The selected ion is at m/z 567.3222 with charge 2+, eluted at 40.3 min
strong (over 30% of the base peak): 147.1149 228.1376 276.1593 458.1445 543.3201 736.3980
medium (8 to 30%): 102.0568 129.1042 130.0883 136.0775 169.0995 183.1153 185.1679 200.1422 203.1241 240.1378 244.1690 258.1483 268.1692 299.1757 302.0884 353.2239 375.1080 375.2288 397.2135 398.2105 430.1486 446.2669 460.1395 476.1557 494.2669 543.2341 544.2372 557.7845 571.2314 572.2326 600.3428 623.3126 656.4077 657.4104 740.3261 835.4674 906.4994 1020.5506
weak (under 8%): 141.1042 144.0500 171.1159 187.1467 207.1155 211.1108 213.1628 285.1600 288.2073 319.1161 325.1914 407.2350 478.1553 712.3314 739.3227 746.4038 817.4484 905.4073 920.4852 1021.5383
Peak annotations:
  147.1149 y1
  244.1690 y2
  407.2350 y3
  494.2669 y4
  623.3126 y5
  736.3980 y6
  835.4674 y7
  906.4994 y8
  1020.5506 y9
  228.1376 b2
  299.1757 b3
  129.1042 y1-18
  130.0883 y1-17
  211.1108 b2-17
  200.1422 a2
  285.1600 int NAV
  102.0568 imm E
  136.0775 imm Y
Top candidate: INAVIESYPK, 0.99
Chemical formula: C52H84N12O16 | Monoisotopic mass: 1132.6128 Da | Intensity explained: 31% | Measured neutral mass: 1132.630 Da

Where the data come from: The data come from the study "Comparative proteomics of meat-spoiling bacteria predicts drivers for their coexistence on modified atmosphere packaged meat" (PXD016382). Conditions of this sample: material: bacterial cells; medium: meat simulation medium; time: exponential growth phase. Proteolytic enzyme: trypsin. For these measurements the instrument was Q Exactive HF-X and fragmentation was done by HCD.